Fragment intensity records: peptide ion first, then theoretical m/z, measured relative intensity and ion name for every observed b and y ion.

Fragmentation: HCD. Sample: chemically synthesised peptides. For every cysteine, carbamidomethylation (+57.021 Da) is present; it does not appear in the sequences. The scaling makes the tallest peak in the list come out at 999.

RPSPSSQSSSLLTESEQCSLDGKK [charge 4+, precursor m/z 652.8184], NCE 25
147.113 55 y1
219.627 15 b4 2+
254.161 239 b2
263.143 59 b5 2+
306.659 38 b6 2+
332.229 96 y3
341.193 94 b3
370.688 191 b7 2+
414.204 337 b8 2+
447.256 41 y4
457.720 42 b9 2+
498.908 40 y13 3+
501.236 38 b10 2+
525.278 378 b5
557.778 43 b11 2+
576.272 110 y10 2+
594.624 21 y16 3+
612.310 350 b6
614.320 99 b12 2+
640.793 209 y11 2+
691.317 733 y12 2+
740.369 311 b7
747.859 999 y13 2+
756.694 139 y21 3+
804.401 410 y14 2+
807.403 69 y7
821.387 27 b23 3+
827.401 121 b8
847.917 582 y15 2+
891.433 602 y16 2+
914.433 41 b9
934.949 766 y17 2+
935.461 925 y8
998.978 53 y18 2+
1001.465 96 b10
1042.494 33 y19 2+
1064.504 31 y9
1114.549 51 b11
1151.536 64 y10
1280.579 26 y11
1381.626 43 y12

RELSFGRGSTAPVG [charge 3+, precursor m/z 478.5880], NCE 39
175.108 20 y2
272.160 116 y3
286.151 31 b2
399.235 30 b3
423.733 78 b7 2+
452.243 15 b8 2+
486.267 50 b4
495.759 48 b9 2+
531.277 35 y6
546.283 868 b10 2+
581.802 999 b11 2+
630.328 21 b12 2+
633.336 35 b5
690.357 51 b6
1091.559 24 b10

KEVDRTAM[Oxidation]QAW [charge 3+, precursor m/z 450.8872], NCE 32
205.097 999 y1
258.145 75 b2
276.134 223 y2
357.213 30 b3
365.198 32 b6 2+
400.717 499 b7 2+
472.240 56 b4
474.234 840 b8 2+
538.264 464 b9 2+
573.782 101 b10 2+
628.341 53 b5
800.426 131 b7
947.461 307 b8
1075.520 31 b9

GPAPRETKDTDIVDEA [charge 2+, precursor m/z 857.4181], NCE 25
155.081 39 b2
219.098 32 y2
226.119 51 b3
334.124 46 y3
433.193 56 y4
476.746 10 b9 2+
479.272 12 b5
527.270 42 b10 2+
546.277 45 y5
584.783 211 b11 2+
608.315 37 b6
641.325 470 b12 2+
661.304 10 y6
690.859 804 b13 2+
709.363 26 b7
744.862 97 y13 2+
748.373 999 b14 2+
762.352 22 y7
780.381 27 y14 2+
812.894 691 b15 2+
837.458 80 b8
952.485 84 b9
1053.532 42 b10
1106.521 15 y10
1168.559 104 b11
1281.643 88 b12
1380.712 30 b13
1495.739 13 b14